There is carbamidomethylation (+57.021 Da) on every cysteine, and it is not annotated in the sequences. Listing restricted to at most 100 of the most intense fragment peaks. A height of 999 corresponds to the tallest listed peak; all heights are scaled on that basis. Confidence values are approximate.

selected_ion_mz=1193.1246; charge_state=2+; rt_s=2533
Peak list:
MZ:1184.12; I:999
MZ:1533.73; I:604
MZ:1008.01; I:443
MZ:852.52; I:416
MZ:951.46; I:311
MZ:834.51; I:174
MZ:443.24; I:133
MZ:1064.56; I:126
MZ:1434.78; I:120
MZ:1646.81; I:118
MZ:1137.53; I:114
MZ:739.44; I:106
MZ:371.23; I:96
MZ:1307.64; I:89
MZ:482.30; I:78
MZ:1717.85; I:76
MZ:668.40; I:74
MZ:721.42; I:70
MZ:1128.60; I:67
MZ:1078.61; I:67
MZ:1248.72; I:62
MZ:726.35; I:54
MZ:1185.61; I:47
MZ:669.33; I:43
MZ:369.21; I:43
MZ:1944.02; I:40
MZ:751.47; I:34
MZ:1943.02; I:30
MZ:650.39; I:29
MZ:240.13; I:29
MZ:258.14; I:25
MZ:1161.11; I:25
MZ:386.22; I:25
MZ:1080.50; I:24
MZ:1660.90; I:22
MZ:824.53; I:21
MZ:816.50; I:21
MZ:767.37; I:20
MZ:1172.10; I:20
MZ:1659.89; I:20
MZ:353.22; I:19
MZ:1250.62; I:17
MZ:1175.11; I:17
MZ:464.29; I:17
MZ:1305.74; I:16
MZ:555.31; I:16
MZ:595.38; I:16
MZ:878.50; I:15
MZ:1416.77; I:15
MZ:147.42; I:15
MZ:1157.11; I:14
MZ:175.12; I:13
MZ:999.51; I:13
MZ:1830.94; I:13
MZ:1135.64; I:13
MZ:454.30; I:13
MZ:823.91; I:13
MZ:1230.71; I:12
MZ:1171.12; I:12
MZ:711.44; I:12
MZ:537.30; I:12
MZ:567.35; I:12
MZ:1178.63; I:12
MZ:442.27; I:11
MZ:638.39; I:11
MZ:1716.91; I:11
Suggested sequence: EKLPSLALPEGLGEPQGPEGPGGR - confident
Modifications: none | Molecular formula: C104H169N29O35 | Calculated monoisotopic mass: 2384.2336 Da | Share of listed intensity explained: 94% | Backbone bonds with an ion: 17 of 23 | Neutral mass: 2384.235 Da | Order not shown by the fragments: P4-S5, P9-E10, P15-Q16, P18-E19, P21-G23
Fragment annotation: [(175.12, "y1"), (240.13, "b2-18"), (258.14, "b2"), (353.22, "b3-18"), (369.21, "int(PSLA)"), (371.23, "b3"), (386.22, "y4"), (443.24, "y5"), (482.30, "int(PSLAL)"), (537.30, "b5-18"), (555.31, "b5"), (650.39, "b6-18"), (668.40, "b6"), (669.33, "y7"), (711.44, "a7"), (721.42, "b7-18"), (726.35, "y8"), (739.44, "b7"), (767.37, "y16^2+"), (823.91, "y17^2+"), (824.53, "a8"), (834.51, "b8-18"), (852.52, "b8"), (951.46, "y10"), (999.51, "y21-17^2+"), (1008.01, "y21^2+"), (1064.56, "y22^2+"), (1078.61, "b10"), (1080.50, "y11"), (1128.60, "y23^2+"), (1135.64, "b11"), (1137.53, "y12"), (1184.12, "precursor-18^2+"), (1230.71, "b12-18"), (1248.72, "b12"), (1250.62, "y13"), (1305.74, "b13"), (1307.64, "y14"), (1416.77, "b14-18"), (1434.78, "b14"), (1533.73, "y16"), (1646.81, "y17"), (1659.89, "b16"), (1660.90, "b16 iso1"), (1716.91, "b17"), (1717.85, "y18"), (1830.94, "y19"), (1943.02, "b19"), (1944.02, "b19 iso1")]

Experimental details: Conditions of this sample: run type: standard. The spectra were recorded with HCD fragmentation. No biological sample was used; the peptides were synthesised.